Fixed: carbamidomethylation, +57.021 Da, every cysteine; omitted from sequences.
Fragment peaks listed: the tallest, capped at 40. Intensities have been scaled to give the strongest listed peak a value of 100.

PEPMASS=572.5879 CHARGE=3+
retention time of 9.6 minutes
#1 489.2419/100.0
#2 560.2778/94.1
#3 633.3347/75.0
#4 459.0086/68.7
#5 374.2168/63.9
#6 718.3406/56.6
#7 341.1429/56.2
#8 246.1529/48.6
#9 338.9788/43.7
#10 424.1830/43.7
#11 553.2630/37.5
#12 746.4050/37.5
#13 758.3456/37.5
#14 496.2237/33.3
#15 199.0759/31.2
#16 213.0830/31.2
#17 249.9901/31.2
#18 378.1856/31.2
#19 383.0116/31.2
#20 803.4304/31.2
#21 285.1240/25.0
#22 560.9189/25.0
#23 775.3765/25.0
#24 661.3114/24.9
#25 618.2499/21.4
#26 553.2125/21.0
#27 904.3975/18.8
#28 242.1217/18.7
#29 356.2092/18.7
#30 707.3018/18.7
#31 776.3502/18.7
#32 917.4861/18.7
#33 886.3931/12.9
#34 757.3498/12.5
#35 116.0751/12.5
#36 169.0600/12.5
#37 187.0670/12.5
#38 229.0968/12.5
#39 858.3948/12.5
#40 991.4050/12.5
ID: (pyro)-QTGPGETASEGGTADQAR [very high]
Precursor mass error: +1.4 ppm
Matched intensity: 49%
Backbone bonds with an ion: 10 of 17
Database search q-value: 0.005
Precursor neutral mass: 1714.742 Da
Order not fixed by the main ion series: Q1-T2, G3-G5, E6-A8, G12-T13, A17-R18
Matched peaks: 213.08 b2+; 246.15 y2+; 341.14 int GPGE; 374.22 y3+; 424.18 b5+; 489.24 y4+; 496.22 y10++; 560.28 y5+; 707.30 b8-H2O+; 718.34 y7+; 757.35 y8-H2O+; 758.35 y8-NH3+; 775.38 y8+; 886.39 y9-H2O+; 904.40 y9+

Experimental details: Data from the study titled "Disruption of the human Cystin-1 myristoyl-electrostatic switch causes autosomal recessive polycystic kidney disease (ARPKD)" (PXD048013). The sample derives from Mus musculus. Recorded for this sample: material: tandem affinity purification eluate from stable cell line lysate. Peptides were produced with trypsin as the protease. Measured on TripleTOF 5600.